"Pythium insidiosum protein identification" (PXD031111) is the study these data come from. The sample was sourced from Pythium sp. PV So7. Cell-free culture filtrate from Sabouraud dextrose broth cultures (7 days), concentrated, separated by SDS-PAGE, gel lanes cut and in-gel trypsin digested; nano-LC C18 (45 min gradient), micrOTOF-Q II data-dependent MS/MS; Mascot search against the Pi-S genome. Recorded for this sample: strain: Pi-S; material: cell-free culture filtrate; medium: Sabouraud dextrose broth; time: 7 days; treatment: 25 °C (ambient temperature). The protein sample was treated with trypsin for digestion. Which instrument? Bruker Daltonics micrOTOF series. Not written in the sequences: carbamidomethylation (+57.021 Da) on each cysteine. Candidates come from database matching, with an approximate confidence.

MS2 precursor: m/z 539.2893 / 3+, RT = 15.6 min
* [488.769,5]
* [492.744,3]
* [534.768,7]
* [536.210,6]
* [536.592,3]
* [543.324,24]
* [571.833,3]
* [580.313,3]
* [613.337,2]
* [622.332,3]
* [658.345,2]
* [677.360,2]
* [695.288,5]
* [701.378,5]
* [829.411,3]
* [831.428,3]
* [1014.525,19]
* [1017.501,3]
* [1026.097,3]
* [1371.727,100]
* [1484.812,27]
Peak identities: 543.324 y5, 1014.525 y10, 622.332 y12(2+) +TK, 1371.727 y14 +GA, 1484.812 y15 +L, 613.337 y12-18(2+), 677.360 y14-18(2+), 492.744 b10-18(2+)
Sequences that fit:
1) MLGATKPSESAPGTIR [probable, 90%]
Modifications: none; Bond coverage: 5 of 15; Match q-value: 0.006; Protein match: Nucleoside diphosphate kinase (P43SY_001536, A0AAD5M1Z1); Protein positions: 89-104; Observed mass: 1614.846 Da